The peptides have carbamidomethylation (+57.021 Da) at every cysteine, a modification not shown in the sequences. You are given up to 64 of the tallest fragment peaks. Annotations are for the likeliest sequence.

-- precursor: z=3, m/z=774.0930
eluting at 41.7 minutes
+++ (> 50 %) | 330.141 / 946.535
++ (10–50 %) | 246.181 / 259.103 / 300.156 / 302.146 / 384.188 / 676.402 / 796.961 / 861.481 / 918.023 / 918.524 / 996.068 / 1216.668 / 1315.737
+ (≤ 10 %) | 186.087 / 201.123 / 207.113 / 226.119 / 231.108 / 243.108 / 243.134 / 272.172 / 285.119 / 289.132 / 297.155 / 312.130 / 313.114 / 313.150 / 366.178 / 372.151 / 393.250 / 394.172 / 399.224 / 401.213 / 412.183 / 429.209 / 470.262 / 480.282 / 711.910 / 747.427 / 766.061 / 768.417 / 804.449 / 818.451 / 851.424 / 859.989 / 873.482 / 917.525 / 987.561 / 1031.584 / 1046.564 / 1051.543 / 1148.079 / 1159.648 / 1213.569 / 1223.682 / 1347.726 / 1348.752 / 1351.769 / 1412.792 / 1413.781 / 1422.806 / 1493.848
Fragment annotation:
246.181,y2
393.250,y3
480.282,y4
676.402,y6
1223.682,y10
1351.769,y11
1422.806,y12
711.910,y12^2+
1493.848,y13
747.427,y13^2+
796.961,y14^2+
861.481,y15^2+
918.023,y16^2+
946.535,y17^2+
996.068,y18^2+
1031.584,y19^2+
259.103,b3
330.141,b4
429.209,b5
987.561,y18-17^2+
312.130,b4-18
313.114,b4-17
412.183,b5-17
231.108,a3
302.146,a4
401.213,a5
768.417,prec-17^3+
186.087,internal-NA
243.108,internal-GNA
243.134,internal-LE
300.156,internal-GLE
399.224,internal-VGLE
918.524,y16^2+ iso1
Call: SGNAVGLEVAAKYRLDPVSFVK (prob. 99%)
PTMs: none; Mass error: -0.7 ppm; Matched intensity: 73%; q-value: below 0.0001; Taxon: Chaetomium thermophilum

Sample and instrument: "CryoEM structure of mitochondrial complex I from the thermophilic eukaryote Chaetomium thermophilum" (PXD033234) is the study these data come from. Sample: Thermochaetoides thermophila. Sample conditions: material: purified mitochondrial complex I. Proteolytic enzyme: trypsin. The peptide ions were fragmented by HCD; the mass spectrometer was Orbitrap Fusion Lumos.